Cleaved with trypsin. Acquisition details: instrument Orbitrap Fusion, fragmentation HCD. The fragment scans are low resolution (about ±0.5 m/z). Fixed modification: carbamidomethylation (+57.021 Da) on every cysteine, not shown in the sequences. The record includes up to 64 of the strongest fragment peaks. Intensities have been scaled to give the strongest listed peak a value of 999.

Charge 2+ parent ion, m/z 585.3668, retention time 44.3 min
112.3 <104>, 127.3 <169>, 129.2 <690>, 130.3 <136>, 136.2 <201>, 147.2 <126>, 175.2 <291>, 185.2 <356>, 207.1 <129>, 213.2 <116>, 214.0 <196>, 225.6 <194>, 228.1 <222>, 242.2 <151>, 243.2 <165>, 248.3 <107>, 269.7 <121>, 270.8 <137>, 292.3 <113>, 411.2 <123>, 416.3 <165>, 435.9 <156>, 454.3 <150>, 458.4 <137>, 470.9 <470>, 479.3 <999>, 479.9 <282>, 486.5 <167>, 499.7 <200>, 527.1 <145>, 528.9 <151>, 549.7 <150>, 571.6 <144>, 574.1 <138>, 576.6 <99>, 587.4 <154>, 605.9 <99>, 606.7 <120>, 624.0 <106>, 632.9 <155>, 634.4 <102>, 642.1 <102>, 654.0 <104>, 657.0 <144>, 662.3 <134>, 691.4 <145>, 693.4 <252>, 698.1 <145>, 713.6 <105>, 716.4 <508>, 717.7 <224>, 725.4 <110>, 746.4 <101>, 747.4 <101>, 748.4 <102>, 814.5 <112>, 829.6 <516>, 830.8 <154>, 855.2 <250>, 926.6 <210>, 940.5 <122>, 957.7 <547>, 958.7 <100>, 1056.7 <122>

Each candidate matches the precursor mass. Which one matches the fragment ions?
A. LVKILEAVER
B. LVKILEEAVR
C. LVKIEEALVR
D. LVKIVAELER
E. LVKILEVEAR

C (LVKIEEALVR). Compare the matched b and y ions: 9 for A, 9 for B, 12 for C, 10 for D and 9 for E.

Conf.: very high
Ion assignments: y1 (175.2), a2 (185.2), b2 (213.2), b4 (454.3), y4 (458.4), y8^2 (479.3), y9^2 (528.9), precursor-18^2 (576.6), y5 (587.4), y6 (716.4), y7 (829.6), y7+i (830.8), y8 (957.7), y8+i (958.7), y9 (1056.7)